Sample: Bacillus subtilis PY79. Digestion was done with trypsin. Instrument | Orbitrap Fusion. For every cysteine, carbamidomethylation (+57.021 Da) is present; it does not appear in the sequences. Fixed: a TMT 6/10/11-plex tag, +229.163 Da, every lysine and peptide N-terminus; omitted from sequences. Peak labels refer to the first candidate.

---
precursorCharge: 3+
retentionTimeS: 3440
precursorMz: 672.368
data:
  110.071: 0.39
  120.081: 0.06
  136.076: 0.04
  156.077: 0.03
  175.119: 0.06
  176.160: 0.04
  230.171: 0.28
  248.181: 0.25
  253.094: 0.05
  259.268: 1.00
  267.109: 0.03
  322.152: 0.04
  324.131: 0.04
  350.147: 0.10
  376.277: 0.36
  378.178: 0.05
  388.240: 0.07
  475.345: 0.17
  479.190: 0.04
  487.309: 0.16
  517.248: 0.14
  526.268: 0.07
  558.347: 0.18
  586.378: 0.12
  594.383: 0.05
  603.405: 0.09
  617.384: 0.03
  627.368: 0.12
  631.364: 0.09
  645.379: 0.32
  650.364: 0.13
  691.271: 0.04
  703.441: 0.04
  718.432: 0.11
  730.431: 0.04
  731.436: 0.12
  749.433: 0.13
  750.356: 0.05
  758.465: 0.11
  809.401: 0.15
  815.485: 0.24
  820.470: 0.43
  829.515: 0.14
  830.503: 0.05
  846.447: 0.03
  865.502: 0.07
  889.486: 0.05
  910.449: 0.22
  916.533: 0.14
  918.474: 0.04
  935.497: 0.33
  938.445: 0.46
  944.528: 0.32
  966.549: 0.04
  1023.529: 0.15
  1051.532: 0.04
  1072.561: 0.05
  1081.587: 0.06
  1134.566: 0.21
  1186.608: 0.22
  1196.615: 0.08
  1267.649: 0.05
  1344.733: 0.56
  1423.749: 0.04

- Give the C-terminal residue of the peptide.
  It is arginine (R).

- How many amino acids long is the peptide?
  It contains 18 residues.

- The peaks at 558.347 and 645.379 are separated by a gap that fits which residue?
  Observed difference: 87.032. Matching residue: serine (S). Residue mass: 87.032.

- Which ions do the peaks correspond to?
  * 110.071 = H immonium
* 136.076 = Y immonium
* 175.119 = y1
* 230.171 = whole tag
* 324.131 = internal GEH
* 378.178 = y3-NH3
* 388.240 = b2
* 487.309 = b3
* 558.347 = b4
* 617.384 = a5
* 627.368 = b5-H2O
* 645.379 = b5
* 650.364 = y6
* 749.433 = y7
* 758.465 = b6
* 815.485 = b7
* 820.470 = y8
* 916.533 = a8
* 944.528 = b8
* 1081.587 = b9

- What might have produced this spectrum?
    GTVASLGEHNAVGVVYGR - very high

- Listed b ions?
  b2, b3, b4, b5, b6, b7, b8 and b9.

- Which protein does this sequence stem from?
  NADH dehydrogenase-like protein YumB (yumB, O05267), residues 352 to 369.